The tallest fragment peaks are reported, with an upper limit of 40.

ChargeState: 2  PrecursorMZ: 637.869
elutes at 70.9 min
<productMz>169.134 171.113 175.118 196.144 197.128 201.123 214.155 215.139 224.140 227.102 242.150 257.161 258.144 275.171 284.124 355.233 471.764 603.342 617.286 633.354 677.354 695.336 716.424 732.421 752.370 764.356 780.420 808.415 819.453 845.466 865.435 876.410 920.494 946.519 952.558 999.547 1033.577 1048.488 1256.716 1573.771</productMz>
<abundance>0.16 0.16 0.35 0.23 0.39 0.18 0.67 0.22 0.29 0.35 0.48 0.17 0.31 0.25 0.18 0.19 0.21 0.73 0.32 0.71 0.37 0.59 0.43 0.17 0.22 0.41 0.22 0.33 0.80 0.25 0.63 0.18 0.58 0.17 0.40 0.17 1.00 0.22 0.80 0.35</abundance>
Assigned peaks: a_2 at 214.155 | b_2-18 at 224.140 | b_2 at 242.150 | y_2-18 at 257.161 | y_2-17 at 258.144 | y_2 at 275.171 | b_3 at 355.233 | y_6 at 633.354 | y_7 at 732.421 | y_8 at 819.453 | y_9 at 920.494 | y_10 at 1033.577
Match: QLLTSVSSALQK
Confidence: 99%
Formula: C55H99N15O19; Theoretical neutral mass: 1273.7242 Da; Backbone bonds with an ion: 6 of 11; Stretches of unproven order: Q1-L2, S7-L10, Q11-K12

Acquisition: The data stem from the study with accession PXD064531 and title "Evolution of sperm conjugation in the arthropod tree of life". The sample: organism: Cuerna striata; material: spermatostyles (pooled from several males); extract: SDS-PAGE gel slice, in-gel tryptic digest; fraction: gel slice 2. Proteins were cut into peptides with trypsin. Note that the instrument was Orbitrap Fusion Lumos.